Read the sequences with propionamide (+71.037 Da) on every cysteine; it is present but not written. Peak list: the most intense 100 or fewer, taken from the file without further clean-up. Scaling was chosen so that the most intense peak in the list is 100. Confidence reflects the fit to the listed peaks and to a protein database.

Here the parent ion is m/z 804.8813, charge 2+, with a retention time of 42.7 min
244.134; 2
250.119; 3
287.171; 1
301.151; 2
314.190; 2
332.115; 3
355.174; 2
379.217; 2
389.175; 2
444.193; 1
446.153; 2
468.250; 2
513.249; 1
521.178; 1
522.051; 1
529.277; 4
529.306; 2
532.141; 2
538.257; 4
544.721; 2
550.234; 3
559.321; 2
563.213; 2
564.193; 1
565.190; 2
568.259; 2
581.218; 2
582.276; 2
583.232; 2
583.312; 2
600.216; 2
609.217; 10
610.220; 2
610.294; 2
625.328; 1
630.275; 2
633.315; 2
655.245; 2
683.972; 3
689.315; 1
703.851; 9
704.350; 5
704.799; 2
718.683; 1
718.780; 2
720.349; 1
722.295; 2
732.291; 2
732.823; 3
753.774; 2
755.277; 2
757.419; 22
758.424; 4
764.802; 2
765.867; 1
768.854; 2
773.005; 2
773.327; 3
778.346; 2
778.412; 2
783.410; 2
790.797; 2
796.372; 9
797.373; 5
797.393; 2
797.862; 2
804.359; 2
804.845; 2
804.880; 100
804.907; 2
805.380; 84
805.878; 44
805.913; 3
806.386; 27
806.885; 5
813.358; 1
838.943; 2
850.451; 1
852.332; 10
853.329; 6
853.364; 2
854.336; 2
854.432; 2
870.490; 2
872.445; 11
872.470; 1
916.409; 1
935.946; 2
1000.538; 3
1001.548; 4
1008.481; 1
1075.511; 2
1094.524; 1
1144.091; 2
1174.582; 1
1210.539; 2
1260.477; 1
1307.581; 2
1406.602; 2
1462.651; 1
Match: SDENYKDPTNLQGK
Estimated confidence: 0.99
Mods: none; Molecular formula: C67H105N19O27; Precursor mass error: +3.3 ppm; Matched intensity: 71%; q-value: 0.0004; From protein: Spectrin alpha chain, non-erythrocytic 1 (SPTAN1, Q13813); Location: 68-81; Taxon: Homo sapiens; Neutral mass: 1607.748 Da; Specificity: one end was not made by the enzyme; Residues whose order the peaks leave open: S1-D2, P8-T9, N10-G13
Labelled peaks: 559.321 (y5), 757.419 (y7), 379.217 (y7²⁺), 872.445 (y8), 1000.538 (y9), 703.851 (y12²⁺), 332.115 (b3), 446.153 (b4), 609.217 (b5), 852.332 (b7), 1462.651 (b13), 854.432 (y8-H2O), 630.275 (b11-H2O²⁺), 581.218 (a5), 796.372 (prec-NH3²⁺), 804.880 (prec²⁺), 610.220 (b5 isotope), 704.350 (y12²⁺ isotope), 758.424 (y7 isotope), 805.380 (prec²⁺ isotope), 805.878 (prec²⁺ 2nd isotope), 806.386 (prec²⁺ 3rd isotope), 853.329 (b7 isotope), 854.336 (b7 2nd isotope)

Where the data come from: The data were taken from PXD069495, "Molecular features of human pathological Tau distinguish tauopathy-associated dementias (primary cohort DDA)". The sample is from Homo sapiens. Sample details: material: cerebral cortex; clinical group: Alzheimer disease; extract: sarkosyl-insoluble fraction. Enzyme used for proteolysis: trypsin. Note that the instrument was timsTOF Pro.